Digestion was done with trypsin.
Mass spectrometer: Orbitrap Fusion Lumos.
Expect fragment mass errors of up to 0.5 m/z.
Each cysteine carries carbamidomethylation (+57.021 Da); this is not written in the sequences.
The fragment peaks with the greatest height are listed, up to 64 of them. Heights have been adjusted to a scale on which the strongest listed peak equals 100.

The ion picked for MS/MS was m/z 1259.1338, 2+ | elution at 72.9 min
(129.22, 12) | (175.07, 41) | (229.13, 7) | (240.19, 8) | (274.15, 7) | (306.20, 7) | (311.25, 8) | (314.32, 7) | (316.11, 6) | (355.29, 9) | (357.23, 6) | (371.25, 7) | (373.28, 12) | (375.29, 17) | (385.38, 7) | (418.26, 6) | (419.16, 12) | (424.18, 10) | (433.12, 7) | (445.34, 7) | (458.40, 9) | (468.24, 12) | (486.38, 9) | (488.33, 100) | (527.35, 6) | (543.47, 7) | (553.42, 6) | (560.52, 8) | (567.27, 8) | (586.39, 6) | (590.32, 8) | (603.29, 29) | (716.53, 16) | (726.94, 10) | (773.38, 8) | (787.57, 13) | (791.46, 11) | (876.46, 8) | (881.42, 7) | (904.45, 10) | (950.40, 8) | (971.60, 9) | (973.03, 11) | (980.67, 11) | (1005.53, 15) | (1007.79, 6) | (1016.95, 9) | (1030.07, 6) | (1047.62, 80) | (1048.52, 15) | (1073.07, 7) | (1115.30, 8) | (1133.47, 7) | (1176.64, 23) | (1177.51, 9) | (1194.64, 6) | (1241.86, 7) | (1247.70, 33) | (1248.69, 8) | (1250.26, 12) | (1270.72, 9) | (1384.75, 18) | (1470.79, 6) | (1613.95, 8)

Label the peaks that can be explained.
y1 175.07
b2-H2O 240.19
y2 274.15
b3-H2O 355.29
y3-H2O 357.23
b3 373.28
y3 375.29
a4 458.40
b4-H2O 468.24
b4 486.38
y4 488.33
y5-NH3 586.39
y5 603.29
y6 716.53
b6-H2O 773.38
y7 787.57
b6 791.46
a7 876.46
b7 904.45
y16 2+ 973.03
b8 1005.53
y9 1047.62
y9 iso1 1048.52
y18 2+ 1073.07
b9 1133.47
y10 1176.64
y10 iso1 1177.51
y20 2+ 1194.64
y11 1247.70
y11 iso1 1248.69
prec-H2O 2+ 1250.26
b10 1270.72
y12 1384.75
b12 1470.79
y14 1613.95

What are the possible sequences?
1. EKDLSW[Dioxidation]ITQHAEPYAIDITVR | probable

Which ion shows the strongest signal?
Ion: y4. m/z: 488.33. Corresponds to the last 4 residues (ITVR), charge 1+.